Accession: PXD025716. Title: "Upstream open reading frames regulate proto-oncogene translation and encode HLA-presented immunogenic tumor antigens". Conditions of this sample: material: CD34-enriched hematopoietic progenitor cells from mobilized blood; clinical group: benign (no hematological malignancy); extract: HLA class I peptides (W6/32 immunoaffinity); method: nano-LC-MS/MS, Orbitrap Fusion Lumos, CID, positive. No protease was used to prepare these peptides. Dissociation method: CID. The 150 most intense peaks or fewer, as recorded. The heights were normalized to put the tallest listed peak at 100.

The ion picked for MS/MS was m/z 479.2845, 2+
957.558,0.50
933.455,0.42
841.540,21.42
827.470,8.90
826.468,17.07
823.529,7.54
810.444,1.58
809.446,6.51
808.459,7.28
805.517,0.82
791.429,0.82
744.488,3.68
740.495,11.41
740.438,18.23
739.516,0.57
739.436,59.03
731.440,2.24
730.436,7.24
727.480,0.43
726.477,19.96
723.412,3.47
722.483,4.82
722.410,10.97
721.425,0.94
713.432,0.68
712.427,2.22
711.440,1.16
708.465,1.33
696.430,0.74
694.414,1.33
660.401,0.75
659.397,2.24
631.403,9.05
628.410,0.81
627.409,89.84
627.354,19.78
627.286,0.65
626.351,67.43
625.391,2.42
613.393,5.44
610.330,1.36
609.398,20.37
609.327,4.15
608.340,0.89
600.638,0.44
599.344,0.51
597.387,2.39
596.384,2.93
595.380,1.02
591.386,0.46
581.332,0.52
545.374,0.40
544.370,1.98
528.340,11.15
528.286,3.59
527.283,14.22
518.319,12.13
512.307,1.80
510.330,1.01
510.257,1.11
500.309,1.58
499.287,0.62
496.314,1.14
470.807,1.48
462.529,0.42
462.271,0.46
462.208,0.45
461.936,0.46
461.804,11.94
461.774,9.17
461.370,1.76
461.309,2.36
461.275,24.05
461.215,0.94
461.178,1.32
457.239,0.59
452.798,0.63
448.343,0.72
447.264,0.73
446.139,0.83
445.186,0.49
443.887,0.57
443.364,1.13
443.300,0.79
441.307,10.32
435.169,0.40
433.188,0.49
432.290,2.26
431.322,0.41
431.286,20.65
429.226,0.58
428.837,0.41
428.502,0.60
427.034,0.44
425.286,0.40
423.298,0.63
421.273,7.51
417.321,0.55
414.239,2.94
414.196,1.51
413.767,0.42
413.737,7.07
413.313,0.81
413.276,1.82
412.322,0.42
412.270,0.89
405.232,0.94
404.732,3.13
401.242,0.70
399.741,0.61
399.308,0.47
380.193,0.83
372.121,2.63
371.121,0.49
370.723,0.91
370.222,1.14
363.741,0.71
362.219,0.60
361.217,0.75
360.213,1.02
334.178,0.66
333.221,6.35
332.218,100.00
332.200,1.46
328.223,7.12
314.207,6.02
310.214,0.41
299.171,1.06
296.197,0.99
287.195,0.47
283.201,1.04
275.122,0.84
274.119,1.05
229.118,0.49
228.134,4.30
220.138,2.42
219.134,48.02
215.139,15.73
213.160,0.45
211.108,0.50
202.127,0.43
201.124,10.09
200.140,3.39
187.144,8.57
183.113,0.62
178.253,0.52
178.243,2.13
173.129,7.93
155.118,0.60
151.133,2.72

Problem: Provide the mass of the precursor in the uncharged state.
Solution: Computed: 956.554 Da. Method: (m/z − 1.00728) × 2.

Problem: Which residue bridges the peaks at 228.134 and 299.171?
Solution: Spacing 71.037 -> alanine (A), residue mass 71.037.

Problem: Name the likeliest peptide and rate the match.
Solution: NLADLVISI [99%]

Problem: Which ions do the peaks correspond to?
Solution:
y2 219.134
y3 332.218
y4 431.286
y5 544.370
y6 659.397
y7 730.436
b2 228.134
b3 299.171
b4 414.196
b5 527.283
b6 626.351
b7 739.436
b8 826.468
y2-H2O 201.124
y3-H2O 314.207
y4-H2O 413.276
y7-H2O 712.427
b2-NH3 211.108
b5-NH3 510.257
b6-H2O 608.340
b6-NH3 609.327
b7-H2O 721.425
b7-NH3 722.410
b8-H2O 808.459
b8-NH3 809.446
a2 200.140
a5 499.287
a7 711.440
parent 957.558
int(LV) 213.160
int(DL) 229.118
y2-H2O isotope 202.127
y2 isotope 220.138
y3 isotope 333.221
y4 isotope 432.290
b5 isotope 528.286
y5 isotope 545.374
b6-NH3 isotope 610.330
b6 isotope 627.354
y6 isotope 660.401
y7-H2O isotope 713.432
b7-NH3 isotope 723.412
y7 isotope 731.440
b7 isotope 740.438
b8-NH3 isotope 810.444
b8 isotope 827.470
Probably co-isolated: TLILSVLTV (2+, m/z 479.81): b2 215.139, b3 328.223, b4 441.307, y5 518.319, b5 528.340, b6 627.409, y6 631.403, b7 740.495, y7 744.488, b8 841.540